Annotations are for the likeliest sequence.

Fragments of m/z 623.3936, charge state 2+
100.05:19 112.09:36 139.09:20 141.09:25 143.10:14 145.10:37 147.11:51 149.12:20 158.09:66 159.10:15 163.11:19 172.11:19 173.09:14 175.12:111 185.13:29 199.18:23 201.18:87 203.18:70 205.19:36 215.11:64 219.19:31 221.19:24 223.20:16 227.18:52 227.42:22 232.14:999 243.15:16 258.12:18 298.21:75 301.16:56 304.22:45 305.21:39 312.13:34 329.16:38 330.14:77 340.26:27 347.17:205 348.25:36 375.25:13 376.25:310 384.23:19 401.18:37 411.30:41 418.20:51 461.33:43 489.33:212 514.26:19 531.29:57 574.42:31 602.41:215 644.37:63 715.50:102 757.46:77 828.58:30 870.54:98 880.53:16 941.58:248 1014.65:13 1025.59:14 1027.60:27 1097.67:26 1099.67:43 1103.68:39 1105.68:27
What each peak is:
- 175.12: y1 +R
- 232.14: y2 +G
- 347.17: y3 +N(+0.98)
- 418.20: y4 +A
- 531.29: y5 +L
- 644.37: y6 +I
- 757.46: y7 +L
- 870.54: y8 +L
- 376.25: b1 +(+304.21)-A
- 489.33: b2 +L
- 602.41: b3 +L
- 715.50: b4 +I
- 828.58: b5 +L
- 1014.65: b7 +AN(+0.98)
- 158.09: y1-NH3
- 215.11: y2-NH3
- 329.16: y3-H2O
- 330.14: y3-NH3
- 401.18: y4-NH3
- 514.26: y5-NH3
- 348.25: a1
- 461.33: a2
- 574.42: a3
- 185.13: LA internal
- 199.18: LL-CO internal
- 227.18: LL internal
- 298.21: ILA internal
- 340.26: LLI internal
- 411.30: LILA internal
- 112.09: imm R-NH3
Possible peptides:
1) (+304.21)-ALLILAN(+0.98)GR, probability 99%
Modifications: an iTRAQ 8-plex tag on the N-terminus and deamidation on N7
Formula: C49[13C]7H100N15[15N]O15
Mass error: -2.6 ppm
Bond coverage: 8 of 8
Protein match: Annexin (ANXA3, A0A8C2NM08)
Protein positions: 182-190
Taxon: Capra hircus
Order not fixed by the main ion series: none

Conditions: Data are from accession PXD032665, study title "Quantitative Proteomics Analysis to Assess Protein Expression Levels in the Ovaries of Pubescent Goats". Sample origin: Capra hircus. Sample details: strain: Anhui white goat; material: ovary; itraq mix: prepubertal and pubertal ovaries. Proteins were digested with trypsin. Data acquired on Q Exactive HF.